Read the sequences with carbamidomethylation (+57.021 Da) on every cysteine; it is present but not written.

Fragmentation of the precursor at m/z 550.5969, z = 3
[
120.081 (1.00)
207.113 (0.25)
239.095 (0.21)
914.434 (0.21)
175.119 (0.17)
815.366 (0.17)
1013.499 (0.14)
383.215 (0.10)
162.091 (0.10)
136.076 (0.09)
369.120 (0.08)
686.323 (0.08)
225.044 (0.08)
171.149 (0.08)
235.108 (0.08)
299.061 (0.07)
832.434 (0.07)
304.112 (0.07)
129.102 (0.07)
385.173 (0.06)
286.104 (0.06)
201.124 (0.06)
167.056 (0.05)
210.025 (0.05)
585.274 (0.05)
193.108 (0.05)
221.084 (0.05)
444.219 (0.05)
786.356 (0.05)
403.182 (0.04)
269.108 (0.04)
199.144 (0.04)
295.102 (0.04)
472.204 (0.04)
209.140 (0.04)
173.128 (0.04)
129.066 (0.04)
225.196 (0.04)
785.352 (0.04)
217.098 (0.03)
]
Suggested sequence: FSSDTVVVETSDHAR (confidence 99%)
Calculated monoisotopic mass: 1648.7693 Da
Explained intensity: 66%
Protein's organism: Leishmania tarentolae
Precursor neutral mass: 1648.769 Da
Order not shown by the fragments: F1-S2, S3-V6, S11-D12, H13-A14
Peaks accounted for: imm(F) 120.081, a2 207.113, y8 914.434, y1 175.119, y7 815.366, y9 1013.499, y3 383.215, y6 686.323, internal-VV-CO 171.149, b2 235.108, internal-SDT 304.112, internal-SDT-H2O 286.104, internal-TV 201.124, y5 585.274, internal-SDTV 403.182, internal-VV 199.144, internal-TV-CO 173.128, b2-H2O 217.098

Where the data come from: Organisms in this study: Leishmania tarentolae and Trypanosoma cruzi cruzi. The enzyme used for digestion was trypsin. Mass spectrometer Q Exactive, fragmentation HCD.